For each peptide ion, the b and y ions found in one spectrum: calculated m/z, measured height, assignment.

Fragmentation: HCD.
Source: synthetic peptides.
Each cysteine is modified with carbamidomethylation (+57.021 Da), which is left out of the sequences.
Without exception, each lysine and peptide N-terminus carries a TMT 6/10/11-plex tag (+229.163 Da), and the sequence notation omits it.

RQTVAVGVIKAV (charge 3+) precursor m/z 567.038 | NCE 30
118.086; I=34 "y1",
189.123; I=121 "y2",
257.669; I=34 "b2^2+",
308.192; I=69 "b3^2+",
330.236; I=52 "y4^2+",
357.727; I=138 "b4^2+",
386.271; I=69 "b1",
393.245; I=482 "b5^2+",
408.281; I=34 "y6^2+",
442.779; I=671 "b6^2+",
471.290; I=689 "b7^2+",
520.824; I=999 "b8^2+",
546.381; I=878 "y3",
577.366; I=551 "b9^2+",
659.465; I=603 "y4",
714.446; I=52 "b4",
755.995; I=86 "b10^2+",
758.534; I=103 "y5",
785.483; I=103 "b5",
791.514; I=17 "b11^2+",
815.555; I=396 "y6",
884.552; I=69 "b6",
914.624; I=86 "y7",
941.573; I=103 "b7",
985.661; I=52 "y8",
1040.641; I=86 "b8"

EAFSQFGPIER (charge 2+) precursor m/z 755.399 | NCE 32
175.119; I=999 "y1",
304.162; I=110 "y2",
359.213; I=889 "b1",
430.250; I=619 "b2",
514.298; I=160 "y4",
571.320; I=320 "y5",
577.318; I=559 "b3",
664.350; I=340 "b4",
718.388; I=300 "y6",
792.409; I=919 "b5",
846.447; I=200 "y7",
933.479; I=509 "y8",
939.477; I=639 "b6",
996.499; I=979 "b7",
1080.547; I=500 "y9",
1151.584; I=799 "y10",
1206.636; I=180 "b9",
1335.678; I=420 "b10"

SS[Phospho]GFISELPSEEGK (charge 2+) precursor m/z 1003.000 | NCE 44
317.202; I=619 "b1",
376.276; I=949 "y1",
433.297; I=899 "y2",
562.340; I=659 "y3",
688.290; I=120 "b4",
691.382; I=170 "y4",
778.414; I=170 "y5",
875.467; I=999 "y6",
988.551; I=150 "y7"

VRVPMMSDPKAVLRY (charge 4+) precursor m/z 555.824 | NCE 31
243.174; I=30 "b2^2+",
292.708; I=10 "b3^2+",
533.975; I=30 "b10^3+",
538.345; I=999 "y7^2+",
546.297; I=10 "y12^3+",
557.654; I=40 "b11^3+",
573.304; I=929 "b8^2+",
590.677; I=40 "b12^3+",
628.372; I=30 "b13^3+",
639.374; I=30 "y9^2+",
704.895; I=20 "y10^2+",
818.941; I=20 "y12^2+"

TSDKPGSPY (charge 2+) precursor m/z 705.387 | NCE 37
182.081; I=10 "y1",
279.134; I=350 "y2",
331.218; I=130 "b1",
366.166; I=40 "y3",
418.250; I=60 "b2",
445.771; I=260 "b4^2+",
494.297; I=30 "b5^2+",
520.240; I=110 "y5",
522.808; I=210 "b6^2+",
533.277; I=999 "b3",
566.324; I=579 "b7^2+",
614.851; I=60 "b8^2+",
877.498; I=430 "y6",
890.535; I=100 "b4",
992.525; I=40 "y7",
1044.609; I=30 "b6",
1079.557; I=110 "y8",
1131.641; I=60 "b7"

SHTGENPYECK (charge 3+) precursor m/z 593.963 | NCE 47
227.634; I=380 "b2^2+",
268.657; I=40 "y2^2+",
278.158; I=330 "b3^2+",
306.669; I=430 "b4^2+",
317.202; I=609 "b1",
371.190; I=420 "b5^2+",
376.276; I=699 "y1",
414.710; I=30 "y4^2+",
428.212; I=450 "b6^2+",
454.261; I=989 "b2",
476.738; I=80 "b7^2+",
536.306; I=999 "y2",
555.309; I=250 "b3",
612.330; I=230 "b4",
665.349; I=819 "y3",
741.373; I=210 "b5",
828.412; I=340 "y4",
855.416; I=290 "b6",
925.465; I=130 "y5"

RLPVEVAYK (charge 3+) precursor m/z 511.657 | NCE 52
193.639; I=839 "b1^2+",
250.181; I=90 "b2^2+",
298.708; I=340 "b3^2+",
348.242; I=180 "b4^2+",
376.276; I=999 "y1",
386.271; I=669 "b1",
412.763; I=789 "b5^2+",
462.297; I=80 "b6^2+",
497.816; I=10 "b7^2+",
499.355; I=90 "b2",
539.339; I=420 "y2",
596.408; I=60 "b3",
610.376; I=330 "y3",
695.477; I=80 "b4",
709.445; I=80 "y4",
824.519; I=310 "b5",
838.487; I=30 "y5",
923.588; I=30 "b6",
994.625; I=10 "b7"

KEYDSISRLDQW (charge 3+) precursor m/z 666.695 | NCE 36
205.097; I=159 "y1",
294.218; I=68 "b1^2+",
358.739; I=318 "b2^2+",
497.784; I=999 "b4^2+",
541.300; I=386 "b5^2+",
597.842; I=318 "b6^2+",
641.358; I=204 "b7^2+",
719.409; I=91 "b8^2+",
804.400; I=91 "y6",
833.464; I=227 "b10^2+",
897.494; I=136 "b11^2+",
917.484; I=91 "y7",
994.561; I=91 "b4",
1004.516; I=727 "y8",
1119.543; I=159 "y9",
1282.606; I=227 "y10",
1411.649; I=136 "y11"

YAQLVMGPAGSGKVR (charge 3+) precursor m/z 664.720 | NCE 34
175.119; I=514 "y1",
388.253; I=44 "y5^2+",
393.234; I=353 "b1",
416.764; I=73 "y6^2+",
464.271; I=323 "b2",
500.809; I=632 "y8^2+",
529.319; I=720 "y9^2+",
592.329; I=867 "b3",
594.840; I=661 "y10^2+",
644.374; I=309 "y11^2+",
688.467; I=88 "y4",
700.916; I=264 "y12^2+",
705.413; I=999 "b4",
764.945; I=162 "y13^2+",
775.499; I=103 "y5",
800.464; I=367 "y14^2+",
804.482; I=749 "b5",
832.520; I=250 "y6",
859.987; I=147 "b13^2+",
909.521; I=206 "b14^2+",
935.522; I=250 "b6",
992.544; I=250 "b7",
1000.610; I=279 "y8",
1057.632; I=411 "y9",
1188.672; I=309 "y10",
1287.740; I=73 "y11"

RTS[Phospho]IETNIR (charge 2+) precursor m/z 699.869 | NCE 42
175.119; I=999 "y1",
288.203; I=160 "y2",
386.271; I=330 "b1",
402.246; I=90 "y3",
487.319; I=90 "b2",
503.294; I=440 "y4",
632.336; I=140 "y5",
745.420; I=180 "y6"

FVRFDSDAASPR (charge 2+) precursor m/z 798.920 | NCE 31
175.119; I=100 "y1",
272.172; I=100 "y2",
359.204; I=30 "y3",
377.239; I=50 "b1",
430.241; I=20 "y4",
476.307; I=30 "b2",
501.278; I=999 "y5",
548.785; I=70 "b7^2+",
561.270; I=20 "y10^2+",
584.303; I=10 "b8^2+",
610.805; I=20 "y11^2+",
616.305; I=10 "y6",
619.822; I=40 "b9^2+",
632.408; I=50 "b3",
663.338; I=90 "b10^2+",
703.337; I=370 "y7",
711.864; I=40 "b11^2+",
779.477; I=10 "b4",
818.364; I=30 "y8",
894.503; I=290 "b5",
965.432; I=60 "y9",
1096.562; I=450 "b7",
1238.637; I=20 "b9",
1325.669; I=50 "b10",
1422.721; I=30 "b11"